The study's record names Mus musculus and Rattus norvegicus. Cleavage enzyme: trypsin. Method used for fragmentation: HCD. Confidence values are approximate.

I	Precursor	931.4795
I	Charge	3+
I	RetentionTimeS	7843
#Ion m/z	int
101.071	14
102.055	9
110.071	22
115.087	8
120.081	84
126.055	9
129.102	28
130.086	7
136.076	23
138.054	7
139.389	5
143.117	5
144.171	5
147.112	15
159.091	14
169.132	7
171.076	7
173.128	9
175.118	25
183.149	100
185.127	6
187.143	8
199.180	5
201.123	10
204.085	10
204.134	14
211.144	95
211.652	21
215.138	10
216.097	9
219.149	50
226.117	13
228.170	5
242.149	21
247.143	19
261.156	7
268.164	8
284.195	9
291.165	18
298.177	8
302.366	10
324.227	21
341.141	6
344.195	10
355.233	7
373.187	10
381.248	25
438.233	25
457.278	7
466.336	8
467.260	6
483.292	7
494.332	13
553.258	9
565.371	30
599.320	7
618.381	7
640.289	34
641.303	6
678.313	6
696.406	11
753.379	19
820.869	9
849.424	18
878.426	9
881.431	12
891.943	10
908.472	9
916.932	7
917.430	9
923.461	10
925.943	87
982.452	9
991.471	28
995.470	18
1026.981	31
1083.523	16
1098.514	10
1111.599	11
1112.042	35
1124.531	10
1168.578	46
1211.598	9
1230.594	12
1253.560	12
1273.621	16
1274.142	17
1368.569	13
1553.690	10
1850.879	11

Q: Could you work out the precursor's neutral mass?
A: 2791.417 Da. Working: subtract the proton mass 1.00728 from the m/z, then multiply by 3.

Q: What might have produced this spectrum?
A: FVPIIGLAMPLSGKDEENGAISDFSGK
Conf.: secure

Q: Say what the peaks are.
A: [(147.112, "y1"), (204.134, "y2"), (291.165, "y3"), (438.233, "y4"), (553.258, "y5"), (640.289, "y6"), (753.379, "y7"), (881.431, "y9"), (995.470, "y10"), (1124.531, "y11"), (1253.560, "y12"), (1368.569, "y13"), (1553.690, "y15"), (820.869, "y16++"), (1850.879, "y18"), (925.943, "y18++"), (991.471, "y19++"), (1026.981, "y20++"), (1083.523, "y21++"), (1112.042, "y22++"), (1168.578, "y23++"), (1273.621, "y25++"), (849.424, "y25+++"), (247.143, "b2"), (344.195, "b3"), (457.278, "b4"), (129.102, "y1-H2O"), (130.086, "y1-NH3"), (916.932, "y18-H2O++"), (917.430, "y18-NH3++"), (982.452, "y19-H2O++"), (1111.599, "b22-H2O++"), (219.149, "a2"), (173.128, "int(LS-CO)"), (183.149, "int(PI-CO)"), (185.127, "int(LA)"), (201.123, "int(LS)"), (211.144, "int(PI)"), (242.149, "int(GLA)"), (284.195, "int(IIG)"), (298.177, "int(PLS)"), (324.227, "int(PII)"), (355.233, "int(IGLA)"), (373.187, "int(GLAM)"), (381.248, "int(PIIG)"), (483.292, "int(PLSGK)"), (494.332, "int(PIIGL)"), (565.371, "int(PIIGLA)"), (102.055, "E immonium"), (120.081, "F immonium"), (641.303, "y6 13C"), (1274.142, "y25++ 13C")]